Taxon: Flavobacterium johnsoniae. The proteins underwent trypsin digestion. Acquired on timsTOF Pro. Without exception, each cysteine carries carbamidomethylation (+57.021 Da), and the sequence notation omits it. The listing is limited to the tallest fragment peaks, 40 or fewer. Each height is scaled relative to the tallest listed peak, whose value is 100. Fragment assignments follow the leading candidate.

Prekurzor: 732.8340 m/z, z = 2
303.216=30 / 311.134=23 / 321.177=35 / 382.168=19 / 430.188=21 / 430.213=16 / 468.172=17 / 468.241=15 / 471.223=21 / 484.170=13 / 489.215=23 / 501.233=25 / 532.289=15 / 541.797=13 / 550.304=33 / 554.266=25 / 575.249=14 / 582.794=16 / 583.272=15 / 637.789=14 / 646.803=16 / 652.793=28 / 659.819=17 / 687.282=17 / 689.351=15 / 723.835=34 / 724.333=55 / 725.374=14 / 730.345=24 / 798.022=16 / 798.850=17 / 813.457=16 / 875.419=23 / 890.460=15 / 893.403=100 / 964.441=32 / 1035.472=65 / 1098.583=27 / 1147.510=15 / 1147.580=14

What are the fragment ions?
- 321.177: y3 +SSK
- 468.241: y4 +F
- 583.272: y5 +D
- 730.345: y6 +F
- 893.403: y7 +Y
- 964.441: y8 +A
- 1035.472: y9 +A
- 646.803: y11^2+ +EQ
- 430.188: b4
- 501.233: b5 +A
- 637.789: y11-H2O^2+
- 554.266: b6-H2O
- 723.835: p-H2O^2+
- 724.333: p-NH3^2+

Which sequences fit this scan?
TAEQAAYFDFSSK
How sure: 0.99